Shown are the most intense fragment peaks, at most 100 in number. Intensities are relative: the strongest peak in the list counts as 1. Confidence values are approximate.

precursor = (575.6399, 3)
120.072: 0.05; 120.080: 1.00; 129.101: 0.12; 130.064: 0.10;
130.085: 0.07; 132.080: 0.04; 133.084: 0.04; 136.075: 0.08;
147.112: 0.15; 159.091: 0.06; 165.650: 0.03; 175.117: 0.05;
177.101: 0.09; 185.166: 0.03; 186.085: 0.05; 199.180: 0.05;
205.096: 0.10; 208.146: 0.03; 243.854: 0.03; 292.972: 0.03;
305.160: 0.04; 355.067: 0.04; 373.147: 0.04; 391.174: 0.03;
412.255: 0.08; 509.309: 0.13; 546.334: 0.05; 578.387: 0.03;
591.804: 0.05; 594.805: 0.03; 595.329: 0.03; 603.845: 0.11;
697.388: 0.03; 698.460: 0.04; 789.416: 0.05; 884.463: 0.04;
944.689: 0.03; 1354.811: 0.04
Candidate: FGQWDALLREPPPAK (secure, 99%)
Modifications: none
Elemental formula: C81H121N21O21
Error: -3.9 ppm
Matched intensity: 70%
Bonds covered: 7 of 14
Protein: Uncharacterized protein (NITMOv2_4828, A0A0K2GJT0)
Organism: Nitrospira moscoviensis
Residues whose order the peaks leave open: Q3-W4, A6-E10, P12-A14
Assigned peaks:
imm F: 120.08
y1-H2O: 129.10
y1-NH3: 130.09
y1: 147.11
imm W: 159.09
a2: 177.10
GQ internal: 186.09
b2: 205.10
a3: 305.16
WDA internal: 373.15
y4: 412.26
y5: 509.31
y10 2+: 546.33
y11-NH3 2+: 595.33
y11 2+: 603.85
y14 2+: 789.42

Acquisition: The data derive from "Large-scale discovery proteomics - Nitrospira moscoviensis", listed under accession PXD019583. Species of origin: Nitrospira moscoviensis. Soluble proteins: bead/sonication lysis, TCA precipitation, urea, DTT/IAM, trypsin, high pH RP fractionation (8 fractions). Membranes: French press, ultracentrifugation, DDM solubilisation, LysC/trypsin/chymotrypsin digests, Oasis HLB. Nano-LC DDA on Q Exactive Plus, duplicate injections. Sample conditions: run type: fraction series; strain: M-1; genome: NZ_CP011801.1; material: cells; medium: NOB mineral salts medium with nitrite; setting: membrane bioreactor, steady state; extract: soluble protein fraction, high pH reversed-phase fractionated; fraction: high pH fraction 7. The proteins had been digested by trypsin.